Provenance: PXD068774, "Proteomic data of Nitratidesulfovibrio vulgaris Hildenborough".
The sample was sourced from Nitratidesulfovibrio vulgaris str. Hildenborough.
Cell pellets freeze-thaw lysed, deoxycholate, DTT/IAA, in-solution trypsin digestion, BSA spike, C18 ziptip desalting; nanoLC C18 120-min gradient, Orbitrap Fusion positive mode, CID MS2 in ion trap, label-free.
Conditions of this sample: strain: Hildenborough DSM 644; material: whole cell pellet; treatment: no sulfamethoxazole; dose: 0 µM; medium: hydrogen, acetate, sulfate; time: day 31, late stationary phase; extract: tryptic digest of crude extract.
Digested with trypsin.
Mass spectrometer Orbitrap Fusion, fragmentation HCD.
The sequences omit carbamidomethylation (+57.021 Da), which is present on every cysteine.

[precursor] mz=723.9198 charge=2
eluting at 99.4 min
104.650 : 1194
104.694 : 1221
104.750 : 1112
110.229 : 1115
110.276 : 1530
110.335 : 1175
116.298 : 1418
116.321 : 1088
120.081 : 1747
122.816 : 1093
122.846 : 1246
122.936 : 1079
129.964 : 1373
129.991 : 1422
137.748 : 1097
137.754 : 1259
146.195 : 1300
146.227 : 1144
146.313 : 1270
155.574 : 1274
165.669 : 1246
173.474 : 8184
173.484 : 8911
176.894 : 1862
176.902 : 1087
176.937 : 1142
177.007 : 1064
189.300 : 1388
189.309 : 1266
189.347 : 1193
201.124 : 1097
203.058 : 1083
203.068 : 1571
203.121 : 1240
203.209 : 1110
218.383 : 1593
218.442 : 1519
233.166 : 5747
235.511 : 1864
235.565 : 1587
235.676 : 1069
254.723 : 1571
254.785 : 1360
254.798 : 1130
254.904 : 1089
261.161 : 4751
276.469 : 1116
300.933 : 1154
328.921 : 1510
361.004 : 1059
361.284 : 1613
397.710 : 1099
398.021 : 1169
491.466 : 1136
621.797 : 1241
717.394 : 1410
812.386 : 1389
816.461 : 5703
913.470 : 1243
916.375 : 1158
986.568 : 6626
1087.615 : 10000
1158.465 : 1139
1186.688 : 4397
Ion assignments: 717.394: y6+ | 816.461: y7+ | 986.568: y9+ | 1087.615: y10+ | 1186.688: y11+ | 261.161: b2+ | 233.166: a2+ | 120.081: F immonium
Leading candidate: FIVTGIVNDVTLR [90%]
Modifications: none; Chemical formula: C66H111N17O19; Monoisotopic mass: 1445.8242 Da; Mass error: +0.6 ppm; Intensity explained: 32%; Protein match: Lipoprotein, putative (DVU_0761, Q72E18); Position in protein: 116-128; Taxon: Nitratidesulfovibrio vulgaris; Neutral mass: 1445.825 Da; Termini: one end was not made by the enzyme; Order not shown by the fragments: F1-I2, G5-I6, N8-R13